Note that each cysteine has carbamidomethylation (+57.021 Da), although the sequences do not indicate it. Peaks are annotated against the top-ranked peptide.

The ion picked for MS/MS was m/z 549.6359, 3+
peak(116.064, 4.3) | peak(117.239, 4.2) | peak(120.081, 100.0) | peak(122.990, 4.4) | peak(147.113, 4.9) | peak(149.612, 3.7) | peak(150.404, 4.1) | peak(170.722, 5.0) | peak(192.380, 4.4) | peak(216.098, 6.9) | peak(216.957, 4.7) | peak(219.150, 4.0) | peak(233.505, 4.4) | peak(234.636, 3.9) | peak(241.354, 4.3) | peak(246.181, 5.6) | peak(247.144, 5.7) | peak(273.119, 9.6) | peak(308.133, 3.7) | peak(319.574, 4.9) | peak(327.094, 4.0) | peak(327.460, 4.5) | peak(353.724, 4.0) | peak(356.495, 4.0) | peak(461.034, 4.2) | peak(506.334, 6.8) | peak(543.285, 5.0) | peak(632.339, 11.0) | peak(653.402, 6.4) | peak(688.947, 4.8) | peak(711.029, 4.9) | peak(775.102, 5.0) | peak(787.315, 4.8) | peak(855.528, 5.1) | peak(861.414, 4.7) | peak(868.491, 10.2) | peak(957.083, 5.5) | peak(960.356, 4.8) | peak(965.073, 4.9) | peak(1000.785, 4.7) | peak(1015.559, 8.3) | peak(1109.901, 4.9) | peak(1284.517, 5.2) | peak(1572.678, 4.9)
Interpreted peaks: immonium F (120.081); y1 (147.113); internal TN (216.098); a2 (219.150); y2 (246.181); b2 (247.144); internal GTN (273.119); y4 (506.334); b6 (632.339); y5 (653.402); y7 (868.491); y8 (1015.559)
Candidate: VFGTNIFSQFFLVK, 99%
Modified residues: none
Molecular formula: C82H119N17O19
Calculated mass: 1645.8868 Da
Intensity explained: 55%
Cleavages seen: 7 of 13
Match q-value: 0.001
Protein match: Uncharacterized protein (LOC100809384, A0A0R0J965)
Location: 180-193
Species: Glycine max
Precursor neutral mass: 1645.886 Da

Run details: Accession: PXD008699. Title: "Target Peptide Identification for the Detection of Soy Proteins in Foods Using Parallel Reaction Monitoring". Sample source (organism): Glycine max. Recorded for this sample: material: seed (soy ingredient); extract: Tris-HCl urea DTT PVPP buffer, tryptic digest. Proteins were subjected to digestion with trypsin. The instrument was Q Exactive, and the fragmentation method was HCD.